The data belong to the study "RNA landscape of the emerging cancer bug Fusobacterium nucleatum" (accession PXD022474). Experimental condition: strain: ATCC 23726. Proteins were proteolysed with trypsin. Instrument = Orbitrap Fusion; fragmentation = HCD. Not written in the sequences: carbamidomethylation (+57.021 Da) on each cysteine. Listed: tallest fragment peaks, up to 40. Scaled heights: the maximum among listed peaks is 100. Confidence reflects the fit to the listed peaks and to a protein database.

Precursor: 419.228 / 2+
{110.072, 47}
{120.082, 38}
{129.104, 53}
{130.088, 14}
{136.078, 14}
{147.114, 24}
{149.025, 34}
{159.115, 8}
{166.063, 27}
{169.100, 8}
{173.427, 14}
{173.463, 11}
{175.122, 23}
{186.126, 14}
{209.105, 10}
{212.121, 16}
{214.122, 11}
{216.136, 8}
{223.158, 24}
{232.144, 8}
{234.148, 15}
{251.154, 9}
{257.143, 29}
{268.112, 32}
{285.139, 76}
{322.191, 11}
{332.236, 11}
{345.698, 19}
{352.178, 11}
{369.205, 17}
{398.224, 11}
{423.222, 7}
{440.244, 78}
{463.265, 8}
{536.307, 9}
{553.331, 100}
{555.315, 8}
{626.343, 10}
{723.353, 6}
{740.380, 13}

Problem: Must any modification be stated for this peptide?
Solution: No modifications to list.

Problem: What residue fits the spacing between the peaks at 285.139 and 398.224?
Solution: It works out to 113.085, which fits leucine or isoleucine (L/I) (residue mass 113.084).

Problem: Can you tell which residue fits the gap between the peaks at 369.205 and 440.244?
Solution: The step is 71.039; alanine (A) has residue mass 71.037 and matches it.

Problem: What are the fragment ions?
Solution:
m/z 175.12: y1 +R
m/z 232.14: y2 +G
m/z 369.21: y3 +H
m/z 440.24: y4 +A
m/z 553.33: y5 +I
m/z 345.70: y6++ +H
m/z 285.14: b2 +FH
m/z 398.22: b3 +I
m/z 352.18: y3-NH3
m/z 423.22: y4-NH3
m/z 536.31: y5-NH3
m/z 257.14: a2
m/z 209.11: internal AH
m/z 223.16: internal HI-CO
m/z 251.15: internal HI
m/z 322.19: internal HIA
m/z 110.07: imm. H
m/z 120.08: imm. F

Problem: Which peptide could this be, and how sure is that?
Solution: FHIAHGR [near certain, 99%]